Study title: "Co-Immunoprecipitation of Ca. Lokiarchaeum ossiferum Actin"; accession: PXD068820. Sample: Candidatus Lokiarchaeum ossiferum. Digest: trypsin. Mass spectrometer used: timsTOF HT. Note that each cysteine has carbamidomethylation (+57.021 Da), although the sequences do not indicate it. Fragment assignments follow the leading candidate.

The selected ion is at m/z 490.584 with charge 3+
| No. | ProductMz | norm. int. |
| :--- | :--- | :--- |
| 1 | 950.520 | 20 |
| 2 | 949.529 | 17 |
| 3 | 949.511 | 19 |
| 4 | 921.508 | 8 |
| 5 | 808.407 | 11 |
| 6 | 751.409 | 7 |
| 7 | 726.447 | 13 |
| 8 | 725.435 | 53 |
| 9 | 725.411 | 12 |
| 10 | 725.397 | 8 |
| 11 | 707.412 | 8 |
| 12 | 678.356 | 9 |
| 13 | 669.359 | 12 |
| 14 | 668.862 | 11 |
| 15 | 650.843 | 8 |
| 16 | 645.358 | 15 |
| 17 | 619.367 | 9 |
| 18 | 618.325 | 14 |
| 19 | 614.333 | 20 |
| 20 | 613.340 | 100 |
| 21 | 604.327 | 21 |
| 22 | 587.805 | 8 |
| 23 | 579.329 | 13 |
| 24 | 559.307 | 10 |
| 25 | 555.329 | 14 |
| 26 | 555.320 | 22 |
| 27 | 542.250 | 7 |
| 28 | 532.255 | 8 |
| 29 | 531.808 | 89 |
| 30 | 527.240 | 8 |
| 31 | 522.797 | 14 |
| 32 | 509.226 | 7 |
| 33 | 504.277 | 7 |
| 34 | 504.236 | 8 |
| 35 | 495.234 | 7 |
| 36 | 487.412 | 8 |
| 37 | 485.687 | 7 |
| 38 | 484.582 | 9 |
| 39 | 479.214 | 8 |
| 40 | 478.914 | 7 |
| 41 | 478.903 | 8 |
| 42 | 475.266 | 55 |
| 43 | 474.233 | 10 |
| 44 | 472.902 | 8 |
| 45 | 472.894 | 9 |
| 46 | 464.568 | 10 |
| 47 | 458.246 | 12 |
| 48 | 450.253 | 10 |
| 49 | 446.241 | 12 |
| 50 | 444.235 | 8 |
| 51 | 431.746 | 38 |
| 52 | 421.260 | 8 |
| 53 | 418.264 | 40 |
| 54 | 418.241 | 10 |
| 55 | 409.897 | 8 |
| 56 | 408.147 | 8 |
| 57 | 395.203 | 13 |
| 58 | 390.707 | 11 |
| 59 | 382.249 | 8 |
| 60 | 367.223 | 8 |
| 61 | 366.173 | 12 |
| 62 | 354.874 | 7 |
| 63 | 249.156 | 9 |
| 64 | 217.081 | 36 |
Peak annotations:
m/z 217.081: a2
m/z 354.874: y10^3
m/z 395.203: int. LSHG
m/z 408.147: b3
m/z 418.264: y4
m/z 421.260: int. GIHI
m/z 431.746: y8^2
m/z 475.266: y9^2
m/z 484.582: precursor-H2O^3
m/z 522.797: y10-H2O^2
m/z 531.808: y10^2
m/z 555.329: y5
m/z 604.327: y11-H2O^2
m/z 613.340: y11^2
m/z 668.862: y12-H2O^2
m/z 669.359: y12-NH3^2
m/z 707.412: y7-H2O
m/z 725.435: y7
m/z 949.529: y9
Suggested sequence: DEYLSHGIHIGTK
How sure: very strong, 99%
Mods: none; Chemical formula: C65H100N18O21; Monoisotopic mass: 1468.7310 Da; Backbone bonds with an ion: 7 of 12; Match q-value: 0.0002; Protein: Small ribosomal subunit protein uS2 (rps2, A0ABY6I038); Taxon: Candidatus Lokiarchaeum; Neutral mass: 1468.730 Da